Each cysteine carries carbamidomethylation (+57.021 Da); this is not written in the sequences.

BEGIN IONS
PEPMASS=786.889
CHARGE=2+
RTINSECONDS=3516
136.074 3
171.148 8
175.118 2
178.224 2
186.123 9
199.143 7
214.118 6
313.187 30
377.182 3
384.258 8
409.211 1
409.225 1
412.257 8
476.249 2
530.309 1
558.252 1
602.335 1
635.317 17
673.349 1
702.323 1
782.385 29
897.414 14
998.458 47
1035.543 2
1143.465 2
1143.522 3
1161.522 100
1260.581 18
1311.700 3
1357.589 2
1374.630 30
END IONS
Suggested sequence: VVNVYTDFPEFSR - firm, 99%
Mods: none
Formula: C73H105N17O22
Calculated mass: 1571.7620 Da
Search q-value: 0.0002
From protein: EF-hand domain-containing protein D2 homolog (Swip-1, Q9VJ26)
Protein positions: 56-68
Residues whose order the peaks leave open: P9-E10, F11-S12
Annotation: 1161.52 y9; 998.46 y8; 313.19 b3; 1374.63 y11; 782.39 y6; 1260.58 y10; 635.32 y5; 897.41 y7; 186.12 VN-CO internal; 412.26 b4; 171.15 a2; 384.26 a4; 199.14 b2; 214.12 VN internal; 136.07 immonium Y; 1143.52 y9-H2O; 377.18 NVY internal; 476.25 VNVY internal; 1357.59 y11-NH3; 175.12 y1; 409.23 y3

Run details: The sample was prepared from Drosophila melanogaster. Sample details: strain: S2 cells; material: nuclear extract; extract: immunoprecipitation eluate. Proteins were digested with trypsin. Note that the instrument was Orbitrap Fusion Lumos.